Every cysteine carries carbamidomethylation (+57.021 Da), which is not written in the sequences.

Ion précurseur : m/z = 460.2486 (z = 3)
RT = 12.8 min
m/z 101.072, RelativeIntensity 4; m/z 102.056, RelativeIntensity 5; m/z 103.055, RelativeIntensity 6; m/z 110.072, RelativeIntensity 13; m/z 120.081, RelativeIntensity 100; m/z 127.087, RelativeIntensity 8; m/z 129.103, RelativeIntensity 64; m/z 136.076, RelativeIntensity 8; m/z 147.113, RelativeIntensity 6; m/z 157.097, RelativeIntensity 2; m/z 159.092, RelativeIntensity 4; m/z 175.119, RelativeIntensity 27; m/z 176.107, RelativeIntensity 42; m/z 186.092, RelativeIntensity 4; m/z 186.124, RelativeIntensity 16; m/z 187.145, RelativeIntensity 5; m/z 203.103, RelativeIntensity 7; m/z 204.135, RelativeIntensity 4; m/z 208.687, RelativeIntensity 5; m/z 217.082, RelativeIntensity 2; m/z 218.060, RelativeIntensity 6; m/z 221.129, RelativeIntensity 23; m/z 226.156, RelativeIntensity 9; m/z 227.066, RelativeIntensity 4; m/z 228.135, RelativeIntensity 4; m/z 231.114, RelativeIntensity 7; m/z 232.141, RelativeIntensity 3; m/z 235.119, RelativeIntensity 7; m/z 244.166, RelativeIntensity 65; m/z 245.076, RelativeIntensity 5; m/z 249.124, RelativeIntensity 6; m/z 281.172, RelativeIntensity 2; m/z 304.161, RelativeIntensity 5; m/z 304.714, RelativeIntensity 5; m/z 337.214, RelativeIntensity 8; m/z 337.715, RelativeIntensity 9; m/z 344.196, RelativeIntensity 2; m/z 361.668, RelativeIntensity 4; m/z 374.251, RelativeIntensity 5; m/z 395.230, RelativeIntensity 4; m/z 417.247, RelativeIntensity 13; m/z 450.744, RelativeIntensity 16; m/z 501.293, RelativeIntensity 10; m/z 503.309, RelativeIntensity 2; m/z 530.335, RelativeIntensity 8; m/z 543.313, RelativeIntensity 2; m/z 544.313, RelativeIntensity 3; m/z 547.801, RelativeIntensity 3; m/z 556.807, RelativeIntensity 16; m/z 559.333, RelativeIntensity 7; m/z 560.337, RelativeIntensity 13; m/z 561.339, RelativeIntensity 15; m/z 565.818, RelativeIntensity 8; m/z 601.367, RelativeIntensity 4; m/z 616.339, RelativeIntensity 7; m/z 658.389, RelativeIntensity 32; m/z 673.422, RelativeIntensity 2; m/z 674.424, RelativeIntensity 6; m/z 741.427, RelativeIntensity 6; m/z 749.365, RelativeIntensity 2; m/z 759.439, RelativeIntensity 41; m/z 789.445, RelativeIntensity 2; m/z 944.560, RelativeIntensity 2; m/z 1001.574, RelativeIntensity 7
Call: FTEGGKTGAIIER - confident, 99%
PTMs: none; Matched intensity: 46%; Stretches of unproven order: G5-K6
Ion assignments: 102.056: imm. E; 120.081: imm. F; 175.119: y1; 186.124: int GK; 221.129: a2; 231.114: b2-H2O; 249.124: b2; 304.161: y2; 344.196: int GGKT; 417.247: y3; 501.293: y10++; 530.335: y4; 556.807: y11-H2O++; 565.818: y11++; 601.367: y5; 616.339: y12++; 658.389: y6; 741.427: y7-H2O; 759.439: y7; 944.560: y9; 1001.574: y10

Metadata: Proteins were cut into peptides with trypsin. The mass spectrometer used was Q Exactive, with HCD as the fragmentation method.